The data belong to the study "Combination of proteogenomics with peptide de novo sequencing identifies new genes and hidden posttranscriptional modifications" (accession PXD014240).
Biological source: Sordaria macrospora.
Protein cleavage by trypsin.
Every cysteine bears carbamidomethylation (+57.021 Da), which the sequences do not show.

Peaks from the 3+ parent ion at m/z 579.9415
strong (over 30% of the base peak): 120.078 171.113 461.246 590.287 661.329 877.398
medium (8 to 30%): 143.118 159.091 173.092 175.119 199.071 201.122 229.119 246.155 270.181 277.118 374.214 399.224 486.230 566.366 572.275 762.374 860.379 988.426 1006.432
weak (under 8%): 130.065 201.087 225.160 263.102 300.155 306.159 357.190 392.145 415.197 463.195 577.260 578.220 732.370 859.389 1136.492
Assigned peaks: 175.119 [y1] | 246.155 [y2] | 374.214 [y3] | 461.246 [y4] | 590.287 [y5] | 661.329 [y6] | 762.374 [y7] | 877.398 [y8] | 577.260 [y10++] | 171.113 [b2] | 270.181 [b3] | 399.224 [b4] | 732.370 [b6] | 357.190 [y3-NH3] | 572.275 [y5-H2O] | 859.389 [y8-H2O] | 860.379 [y8-NH3] | 988.426 [y9-H2O] | 1136.492 [y10-NH3] | 143.118 [a2] | 173.092 [int TA] | 201.087 [int AE] | 201.122 [int VE-CO] | 229.119 [int VE] | 277.118 [int FE] | 300.155 [int AVE] | 392.145 [int FED] | 415.197 [int VEW] | 463.195 [int EWF] | 578.220 [int WFED] | 120.078 [F immonium] | 159.091 [W immonium]
Possible identities:
1. VAVEWFEDTAESQAR, 99%
Modified residues: none
Formula: C76H112N20O27
Theoretical neutral mass: 1736.8006 Da
From protein: Mitotic checkpoint protein BUB3 (SMACR_04766, A0A8S9A0V2)
Position in protein: 222-236
Observed mass: 1736.803 Da
Order taken from the database: V1-A2